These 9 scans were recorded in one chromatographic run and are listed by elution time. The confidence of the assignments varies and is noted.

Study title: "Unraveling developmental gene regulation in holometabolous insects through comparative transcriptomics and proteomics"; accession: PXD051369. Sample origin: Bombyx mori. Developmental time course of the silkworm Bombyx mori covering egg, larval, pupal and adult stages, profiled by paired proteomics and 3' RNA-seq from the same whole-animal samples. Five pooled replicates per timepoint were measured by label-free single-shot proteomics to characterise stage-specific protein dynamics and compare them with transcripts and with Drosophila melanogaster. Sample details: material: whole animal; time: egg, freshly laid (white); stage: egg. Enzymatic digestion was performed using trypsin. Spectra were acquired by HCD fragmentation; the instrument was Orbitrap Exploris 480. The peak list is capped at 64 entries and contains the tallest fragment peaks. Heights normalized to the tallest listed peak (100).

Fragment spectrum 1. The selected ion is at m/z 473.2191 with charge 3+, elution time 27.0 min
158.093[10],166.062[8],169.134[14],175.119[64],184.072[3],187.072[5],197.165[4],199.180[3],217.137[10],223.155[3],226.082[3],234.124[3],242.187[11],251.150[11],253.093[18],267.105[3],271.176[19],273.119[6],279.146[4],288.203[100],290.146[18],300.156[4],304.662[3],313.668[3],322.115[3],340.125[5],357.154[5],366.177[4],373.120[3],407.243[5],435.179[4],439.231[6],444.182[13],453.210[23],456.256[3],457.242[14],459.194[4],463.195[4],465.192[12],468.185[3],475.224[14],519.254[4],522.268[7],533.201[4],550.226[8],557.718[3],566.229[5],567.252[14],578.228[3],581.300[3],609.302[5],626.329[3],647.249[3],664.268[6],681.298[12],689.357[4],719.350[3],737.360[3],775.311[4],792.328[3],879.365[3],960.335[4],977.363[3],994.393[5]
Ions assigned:
175.119 y1
290.146 y2
453.210 y3
567.252 y4
681.298 y5
407.243 b3
522.268 b4
609.302 b5
737.360 b6
158.093 y1-NH3
273.119 y2-NH3
550.226 y4-NH3
664.268 y5-NH3
792.328 y6-NH3
879.365 y7-NH3
994.393 y8-NH3
566.229 y9-NH3 2+
719.350 b6-H2O
242.187 a2
322.115 internal HDS-H2O
340.125 internal HDS
357.154 internal QNN
366.177 internal IHD
444.182 internal SQNN
468.185 internal HDSQ
Putative peptide: (carb)-IIHDSQNNYDR
Est. probability: 0.90
Calculated monoisotopic mass: 1416.6382 Da
Explained intensity: 43%
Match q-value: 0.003
Organism: Bombyx mori

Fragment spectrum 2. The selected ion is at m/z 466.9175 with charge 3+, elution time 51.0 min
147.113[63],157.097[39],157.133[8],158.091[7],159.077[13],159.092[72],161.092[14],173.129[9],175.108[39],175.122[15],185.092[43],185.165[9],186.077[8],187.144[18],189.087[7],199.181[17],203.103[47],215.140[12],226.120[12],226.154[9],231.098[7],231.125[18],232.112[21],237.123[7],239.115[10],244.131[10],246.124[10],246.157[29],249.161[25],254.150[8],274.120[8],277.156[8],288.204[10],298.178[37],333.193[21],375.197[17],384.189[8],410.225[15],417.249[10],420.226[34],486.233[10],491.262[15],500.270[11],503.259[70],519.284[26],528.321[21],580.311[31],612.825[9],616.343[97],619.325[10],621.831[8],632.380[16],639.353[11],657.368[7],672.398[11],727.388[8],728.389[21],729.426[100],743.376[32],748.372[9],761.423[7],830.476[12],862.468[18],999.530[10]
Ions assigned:
147.113 y1
333.193 y2
420.226 y3
632.380 y5
761.423 y6
862.468 y7
999.530 y8
500.270 y8 2+
621.831 y10 2+
157.097 b2
384.189 b7 2+
491.262 y8-H2O 2+
612.825 y10-H2O 2+
244.131 a3
159.092 immonium W
Putative peptide: GVDKHTELVSWK
Est. probability: 0.99
Calculated monoisotopic mass: 1397.7303 Da
Explained intensity: 25%
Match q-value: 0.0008

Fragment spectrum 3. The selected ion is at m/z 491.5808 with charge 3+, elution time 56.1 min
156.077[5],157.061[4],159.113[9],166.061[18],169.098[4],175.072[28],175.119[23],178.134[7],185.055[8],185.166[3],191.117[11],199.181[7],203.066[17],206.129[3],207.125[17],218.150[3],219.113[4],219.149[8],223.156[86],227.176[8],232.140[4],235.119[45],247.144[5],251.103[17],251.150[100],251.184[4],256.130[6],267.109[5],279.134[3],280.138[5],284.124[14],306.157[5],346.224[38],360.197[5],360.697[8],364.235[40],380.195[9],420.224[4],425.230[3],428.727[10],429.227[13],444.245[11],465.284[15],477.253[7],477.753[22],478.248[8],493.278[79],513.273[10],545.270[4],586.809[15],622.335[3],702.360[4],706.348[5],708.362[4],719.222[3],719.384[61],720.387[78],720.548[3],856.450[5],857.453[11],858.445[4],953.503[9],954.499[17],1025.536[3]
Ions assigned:
175.119 y1
219.113 y3 2+
622.335 y4
719.384 y5
360.197 y5 2+
856.450 y6
428.727 y6 2+
953.503 y7
477.253 y7 2+
203.066 b2
702.360 y5-NH3
185.055 b2-H2O
284.124 b3-H2O
175.072 a2
Putative peptide: DSVFAPHPK(cam)FDR
Est. probability: 0.85
Calculated monoisotopic mass: 1471.7208 Da
Explained intensity: 20%
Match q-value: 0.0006

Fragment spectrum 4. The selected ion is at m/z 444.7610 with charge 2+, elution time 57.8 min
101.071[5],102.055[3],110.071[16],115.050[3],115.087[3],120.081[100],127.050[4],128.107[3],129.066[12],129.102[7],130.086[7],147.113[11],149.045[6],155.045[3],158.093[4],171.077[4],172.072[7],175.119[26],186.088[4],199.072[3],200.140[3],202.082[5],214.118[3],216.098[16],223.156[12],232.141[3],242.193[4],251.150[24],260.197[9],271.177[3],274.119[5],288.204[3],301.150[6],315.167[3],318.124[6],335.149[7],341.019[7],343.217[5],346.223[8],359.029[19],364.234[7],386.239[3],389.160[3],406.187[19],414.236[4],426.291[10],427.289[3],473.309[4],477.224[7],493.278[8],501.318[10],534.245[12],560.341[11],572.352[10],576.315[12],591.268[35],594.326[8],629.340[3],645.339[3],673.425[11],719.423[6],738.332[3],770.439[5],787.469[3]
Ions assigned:
147.113 y1
260.197 y2
473.309 y4
560.341 y5
673.425 y6
787.469 y7
216.098 b2
129.102 y1-H2O
130.086 y1-NH3
770.439 y7-NH3
199.072 b2-NH3
Putative peptide: TNLSNVLK
Est. probability: 0.90
Calculated monoisotopic mass: 887.5076 Da
Explained intensity: 15%
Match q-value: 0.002

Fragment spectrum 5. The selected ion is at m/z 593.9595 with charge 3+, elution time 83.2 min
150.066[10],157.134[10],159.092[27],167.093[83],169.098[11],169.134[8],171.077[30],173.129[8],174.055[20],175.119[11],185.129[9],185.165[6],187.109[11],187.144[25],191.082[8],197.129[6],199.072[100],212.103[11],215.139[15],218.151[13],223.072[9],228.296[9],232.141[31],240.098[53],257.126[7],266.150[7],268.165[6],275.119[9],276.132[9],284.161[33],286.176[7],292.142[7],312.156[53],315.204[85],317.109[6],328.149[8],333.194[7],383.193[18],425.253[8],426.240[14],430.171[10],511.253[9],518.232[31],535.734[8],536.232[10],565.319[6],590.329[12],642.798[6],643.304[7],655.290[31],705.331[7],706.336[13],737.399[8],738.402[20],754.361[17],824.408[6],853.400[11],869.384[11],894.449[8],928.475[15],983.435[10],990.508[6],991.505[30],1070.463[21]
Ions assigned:
175.119 y1
232.141 y2
518.232 y5
655.290 y6
328.149 y6 2+
754.361 y7
869.384 y8
983.435 y9
1070.463 y10
535.734 y10 2+
642.798 y12 2+
199.072 b2
312.156 b3
383.193 b4
894.449 b9-NH3
171.077 a2
284.161 a3
268.165 internal ALT-H2O
286.176 internal ALT
317.109 internal SND
536.232 y10 2+ iso1
643.304 y12 2+ iso1
Putative peptide: (+26)-DGLALTLSNDVHGNDGR
Est. probability: 0.90
Calculated monoisotopic mass: 1778.8547 Da
Explained intensity: 41%
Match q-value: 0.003

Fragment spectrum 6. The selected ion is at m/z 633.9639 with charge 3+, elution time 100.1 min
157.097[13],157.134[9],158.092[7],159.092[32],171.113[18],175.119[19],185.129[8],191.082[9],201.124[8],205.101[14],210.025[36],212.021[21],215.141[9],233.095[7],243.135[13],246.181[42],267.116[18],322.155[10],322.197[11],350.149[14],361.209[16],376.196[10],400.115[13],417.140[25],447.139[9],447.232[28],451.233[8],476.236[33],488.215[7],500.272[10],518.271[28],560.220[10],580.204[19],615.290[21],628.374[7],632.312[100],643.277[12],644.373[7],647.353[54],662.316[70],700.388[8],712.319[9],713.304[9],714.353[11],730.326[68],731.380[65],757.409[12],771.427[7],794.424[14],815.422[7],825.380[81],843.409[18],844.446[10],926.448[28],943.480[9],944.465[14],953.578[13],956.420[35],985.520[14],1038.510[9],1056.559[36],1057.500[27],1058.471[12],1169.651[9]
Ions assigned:
246.181 y2
361.209 y3
476.236 y4
662.316 y5
825.380 y6
956.420 y7
171.113 b1
500.272 b4
730.326 b6
843.409 b7
944.465 b8
712.319 b6-H2O
713.304 b6-NH3
926.448 b8-H2O
1058.471 b9-NH3
205.101 internal TM-CO
215.141 internal IT
233.095 internal TM
322.155 internal YW-CO
350.149 internal YW
417.140 internal WDD
447.139 internal TDDD
580.204 internal YWDD
159.092 immonium W
Putative peptide: (ac)-KITDDDLTMYWDDVK
Est. probability: 0.90
Calculated monoisotopic mass: 1898.8608 Da
Explained intensity: 45%
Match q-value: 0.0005

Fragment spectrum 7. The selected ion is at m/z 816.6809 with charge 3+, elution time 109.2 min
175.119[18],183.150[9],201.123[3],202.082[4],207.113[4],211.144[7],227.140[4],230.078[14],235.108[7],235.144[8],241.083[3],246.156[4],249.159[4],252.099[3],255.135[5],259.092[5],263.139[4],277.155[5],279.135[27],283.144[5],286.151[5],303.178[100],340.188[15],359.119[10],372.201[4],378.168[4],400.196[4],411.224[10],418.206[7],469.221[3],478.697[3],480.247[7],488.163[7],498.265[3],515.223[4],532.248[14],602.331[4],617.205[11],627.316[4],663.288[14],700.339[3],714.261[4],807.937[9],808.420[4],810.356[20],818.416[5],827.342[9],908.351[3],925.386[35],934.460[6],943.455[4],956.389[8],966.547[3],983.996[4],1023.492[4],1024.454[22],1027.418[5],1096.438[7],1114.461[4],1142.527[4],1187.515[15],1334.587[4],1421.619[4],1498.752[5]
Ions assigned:
175.119 y1
303.178 y2
418.206 y3
532.248 y4
663.288 y5
810.356 y6
925.386 y7
1024.454 y8
1187.515 y9
1334.587 y10
1421.619 y11
230.078 b2
359.119 b3
488.163 b4
617.205 b5
714.261 b6
827.342 b7
956.389 b8
1027.418 b9
1114.461 b10
286.151 y2-NH3
400.196 y3-H2O
515.223 y4-NH3
908.351 y7-NH3
1096.438 b10-H2O
202.082 a2
183.150 internal PL-CO
207.113 internal SF-CO
211.144 internal PL
235.108 internal SF
235.144 internal YV-CO
241.083 internal EE-H2O
259.092 internal EE
263.139 internal YV
340.188 internal EPL
378.168 internal YVD
411.224 internal PLEA
Putative peptide: NDEEEPLEASFYVDFMNN(deam)QR
Est. probability: 0.98
Calculated monoisotopic mass: 2447.0223 Da
Explained intensity: 75%
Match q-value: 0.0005

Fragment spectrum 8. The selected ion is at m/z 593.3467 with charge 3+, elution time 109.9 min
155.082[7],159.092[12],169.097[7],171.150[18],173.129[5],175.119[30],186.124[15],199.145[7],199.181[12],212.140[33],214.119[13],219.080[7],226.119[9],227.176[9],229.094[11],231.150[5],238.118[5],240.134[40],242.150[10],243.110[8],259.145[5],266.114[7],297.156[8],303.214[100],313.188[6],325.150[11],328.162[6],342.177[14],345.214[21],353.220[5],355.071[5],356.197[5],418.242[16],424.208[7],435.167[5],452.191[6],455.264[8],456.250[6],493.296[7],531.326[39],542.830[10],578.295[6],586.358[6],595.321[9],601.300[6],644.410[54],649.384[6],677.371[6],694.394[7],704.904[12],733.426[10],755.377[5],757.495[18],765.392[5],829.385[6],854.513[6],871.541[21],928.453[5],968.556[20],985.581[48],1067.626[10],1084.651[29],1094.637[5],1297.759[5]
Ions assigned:
175.119 y1
303.214 y2
418.242 y3
531.326 y4
644.410 y5
757.495 y6
871.541 y7
985.581 y8
493.296 y8 2+
1084.651 y9
542.830 y9 2+
1297.759 y11
649.384 y11 2+
240.134 b3
353.220 b4
595.321 b6
694.394 b7
854.513 y7-NH3
968.556 y8-NH3
1067.626 y9-NH3
704.904 y12-NH3 2+
578.295 b6-NH3
212.140 a3
171.150 internal VV-CO
186.124 internal NV-CO
199.145 internal VV
199.181 internal II-CO
214.119 internal NV
227.176 internal II
229.094 internal NN
242.150 internal IQ
243.110 internal QN
313.188 internal NVV
328.162 internal VNN
342.177 internal QNV
455.264 internal IQNV
Putative peptide: GS(-h2o)IIQNVVNNLIIDKR
Est. probability: 0.80

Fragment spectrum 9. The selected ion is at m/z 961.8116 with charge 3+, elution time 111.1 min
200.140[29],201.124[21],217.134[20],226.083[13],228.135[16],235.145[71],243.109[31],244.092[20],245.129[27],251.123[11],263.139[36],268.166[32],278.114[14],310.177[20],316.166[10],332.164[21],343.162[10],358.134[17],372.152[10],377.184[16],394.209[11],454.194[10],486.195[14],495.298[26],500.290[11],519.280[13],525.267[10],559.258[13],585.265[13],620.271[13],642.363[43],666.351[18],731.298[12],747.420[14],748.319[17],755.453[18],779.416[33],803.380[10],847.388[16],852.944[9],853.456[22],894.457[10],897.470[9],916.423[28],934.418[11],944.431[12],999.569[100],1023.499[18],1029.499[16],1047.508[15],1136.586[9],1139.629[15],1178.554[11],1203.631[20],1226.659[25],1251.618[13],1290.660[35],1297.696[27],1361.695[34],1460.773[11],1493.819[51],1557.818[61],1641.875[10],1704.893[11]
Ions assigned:
310.177 y2
263.139 b2
377.184 b3
620.271 b5
748.319 b6
847.388 b7
934.418 b8
1047.508 b9
1178.554 b10
1641.875 y14-CH4SO
245.129 b2-H2O
731.298 b6-NH3
916.423 b8-H2O
1029.499 b9-H2O
235.145 a2
268.166 internal PVA
332.164 internal SIM
343.162 internal DQV
358.134 internal NQD
372.152 internal QDQ
486.195 internal NQDQ
559.258 internal PVASGM(ox)
Putative peptide: VYNQDQVSIMFPVASGM(ox)PFIFK(cm)YK
Est. probability: 0.30